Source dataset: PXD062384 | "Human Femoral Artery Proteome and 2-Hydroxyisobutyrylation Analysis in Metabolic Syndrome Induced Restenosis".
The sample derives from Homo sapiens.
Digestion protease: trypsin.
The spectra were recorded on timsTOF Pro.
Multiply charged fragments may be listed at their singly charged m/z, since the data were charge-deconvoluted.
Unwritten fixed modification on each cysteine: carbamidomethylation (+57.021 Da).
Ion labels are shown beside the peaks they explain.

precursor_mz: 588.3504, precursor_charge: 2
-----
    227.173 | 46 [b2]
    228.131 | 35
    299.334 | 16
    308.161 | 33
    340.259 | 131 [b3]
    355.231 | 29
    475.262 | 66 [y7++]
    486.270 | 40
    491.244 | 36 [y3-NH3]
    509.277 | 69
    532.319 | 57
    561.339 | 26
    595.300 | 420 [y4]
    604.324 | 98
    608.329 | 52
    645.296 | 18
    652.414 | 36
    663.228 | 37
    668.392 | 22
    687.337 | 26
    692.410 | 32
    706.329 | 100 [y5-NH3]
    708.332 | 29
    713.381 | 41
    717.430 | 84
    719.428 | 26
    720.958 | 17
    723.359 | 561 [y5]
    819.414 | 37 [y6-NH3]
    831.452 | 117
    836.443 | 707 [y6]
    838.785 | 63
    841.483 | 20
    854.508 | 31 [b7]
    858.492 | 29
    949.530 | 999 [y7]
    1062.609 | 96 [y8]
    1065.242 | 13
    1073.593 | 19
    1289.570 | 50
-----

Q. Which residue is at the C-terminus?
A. R = arginine.

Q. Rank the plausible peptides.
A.
- ILLLQSWFR - 0.99

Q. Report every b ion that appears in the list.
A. b2, b3 and b7.

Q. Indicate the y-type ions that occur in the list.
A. y4, y5, y6, y7 and y8.

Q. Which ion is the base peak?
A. mz=949.530; ion=y7; description=the last 7 residues (LLQSWFR), charge 1+